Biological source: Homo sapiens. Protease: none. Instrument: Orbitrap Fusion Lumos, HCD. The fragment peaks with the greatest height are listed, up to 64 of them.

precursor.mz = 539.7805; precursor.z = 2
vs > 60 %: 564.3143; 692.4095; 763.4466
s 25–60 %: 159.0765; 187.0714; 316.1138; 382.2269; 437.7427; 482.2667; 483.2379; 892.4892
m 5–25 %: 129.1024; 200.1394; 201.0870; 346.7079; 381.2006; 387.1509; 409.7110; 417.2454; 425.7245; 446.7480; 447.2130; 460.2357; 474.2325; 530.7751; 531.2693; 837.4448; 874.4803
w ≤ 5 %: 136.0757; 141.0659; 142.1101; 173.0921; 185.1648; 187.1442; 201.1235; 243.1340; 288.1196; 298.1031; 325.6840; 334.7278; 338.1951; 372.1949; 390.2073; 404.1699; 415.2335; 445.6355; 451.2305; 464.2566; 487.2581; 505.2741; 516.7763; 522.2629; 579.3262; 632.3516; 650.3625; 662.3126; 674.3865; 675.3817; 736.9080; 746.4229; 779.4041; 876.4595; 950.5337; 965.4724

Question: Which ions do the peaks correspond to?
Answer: {"a2+": 159.0765, "internal AE-CO": 173.0921, "b2+": 187.0714, "internal AK": 200.1394, "internal AE": 201.0870, "y2-H2O+": 243.1340, "a3+": 288.1196, "b3-H2O+": 298.1031, "b3+": 316.1138, "y5-NH3++": 338.1951, "y5++": 346.7079, "y6++": 382.2269, "b4+": 387.1509, "b7++": 409.7110, "y3+": 417.2454, "y7-H2O++": 437.7427, "y7++": 446.7480, "b8++": 474.2325, "y8++": 482.2667, "parent-H2O++": 530.7751, "parent-NH3++": 531.2693, "y4+": 564.3143, "b6+": 662.3126, "y5-NH3+": 675.3817, "y5+": 692.4095, "y6-NH3+": 746.4229, "y6+": 763.4466, "y7-H2O+": 874.4803, "y7+": 892.4892}

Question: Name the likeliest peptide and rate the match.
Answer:
- DAEAKFREI (99%)

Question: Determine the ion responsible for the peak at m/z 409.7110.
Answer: At m/z 409.7110 the ion is b7++, which denotes the first 7 residues (DAEAKFR), charge 2+.

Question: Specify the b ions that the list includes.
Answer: b2, b3, b4, b6, b7 and b8.

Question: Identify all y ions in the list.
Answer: y3, y4, y5, y6, y7 and y8.